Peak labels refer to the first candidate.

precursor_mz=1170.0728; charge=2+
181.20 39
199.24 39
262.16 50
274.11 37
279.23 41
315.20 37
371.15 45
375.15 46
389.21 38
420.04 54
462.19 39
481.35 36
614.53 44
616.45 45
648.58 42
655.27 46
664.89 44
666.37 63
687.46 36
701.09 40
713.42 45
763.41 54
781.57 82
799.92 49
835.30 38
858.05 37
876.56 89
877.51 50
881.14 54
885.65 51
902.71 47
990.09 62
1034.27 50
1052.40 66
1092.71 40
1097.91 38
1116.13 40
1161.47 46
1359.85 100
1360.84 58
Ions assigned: 262.16 [b2]; 375.15 [b3]; 648.58 [y5]; 666.37 [b6]; 763.41 [y6]; 876.56 [y7]; 877.51 [y7 iso1]; 1161.47 [precursor-18^2+]; 1359.85 [y12]; 1360.84 [y12 iso1]
Potential peptides: {"NM[+15.9949]IGSFWQPSSVIIDIDC[+57.0215]LK": "90%"}
Modifications: oxidation on M2 and carbamidomethylation on C18; Chemical formula: C104H163N25O32S2; Calculated monoisotopic mass: 2338.1337 Da; Mass error: -1.2 ppm; Share of listed intensity explained: 31%; From protein: 3-dehydroquinate synthase (aroB, P57604); Residues: 155-174; Neutral mass: 2338.131 Da

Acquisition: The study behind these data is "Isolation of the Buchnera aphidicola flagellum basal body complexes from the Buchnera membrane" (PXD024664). The sample originates from Buchnera aphidicola str. APS (Acyrthosiphon pisum). Proteins were subjected to digestion with trypsin. Data were collected on Orbitrap Fusion. Fragments were measured at unit resolution, so match them within 0.5 m/z.